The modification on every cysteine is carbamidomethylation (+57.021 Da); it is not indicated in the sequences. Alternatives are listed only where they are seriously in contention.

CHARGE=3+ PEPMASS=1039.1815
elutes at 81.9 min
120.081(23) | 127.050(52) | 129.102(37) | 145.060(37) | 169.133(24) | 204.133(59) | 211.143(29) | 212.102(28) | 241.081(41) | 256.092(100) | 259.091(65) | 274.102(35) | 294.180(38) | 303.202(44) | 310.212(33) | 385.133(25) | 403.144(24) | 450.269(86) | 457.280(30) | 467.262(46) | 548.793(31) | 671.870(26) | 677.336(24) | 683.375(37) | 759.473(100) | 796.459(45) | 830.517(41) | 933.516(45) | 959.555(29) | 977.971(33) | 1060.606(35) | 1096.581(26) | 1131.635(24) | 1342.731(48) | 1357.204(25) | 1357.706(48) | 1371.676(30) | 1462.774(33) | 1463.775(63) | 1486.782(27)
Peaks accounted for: imm. F at 120.081; b2-H2O at 127.050; y1-H2O at 129.102; b2 at 145.060; y2 at 204.133; int(PL) at 211.143; int(PN) at 212.102; int(EE-H2O) at 241.081; b3-H2O at 256.092; int(EE) at 259.091; b3 at 274.102; int(PPV) at 294.180; y3 at 303.202; int(PLV) at 310.212; b4-H2O at 385.133; b4 at 403.144; y4 at 450.269; int(PVFL) at 457.280; y13^2+ at 671.870; int(PPVFLE) at 683.375; y7 at 759.473; y8 at 830.517; y9 at 959.555; y10 at 1060.606; y11 at 1131.635; y13 at 1342.731; y25^2+ at 1357.204; y25^2+ 13C at 1357.706; y15 at 1486.782
Possible peptides:
1) GSEEPPVFLEIHYMGSPNATEAPLVFVGK (90%)
Mods: none | Elemental formula: C143H215N33O43S | Calculated monoisotopic mass: 3114.5372 Da | Mass error: -4.7 ppm | Matched intensity: 75% | Taxon: Mus musculus | Residues the ladder does not order: G1-S2, P5-M14, G15-S16, P17-N18, P23-V25, G28-K29

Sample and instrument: Organism: Mus musculus. Proteomic profiling of mouse male germ cells isolated at nine sub-stages of spermatogenesis, from spermatogonia through meiosis to round spermatids. Each sample's peptides were split into five high-pH fractions and each fraction was analysed three times. Experimental condition: material: male germ cells; fraction: fraction 3. Digestion of the proteins employed trypsin. Instrument: Q Exactive HF, HCD.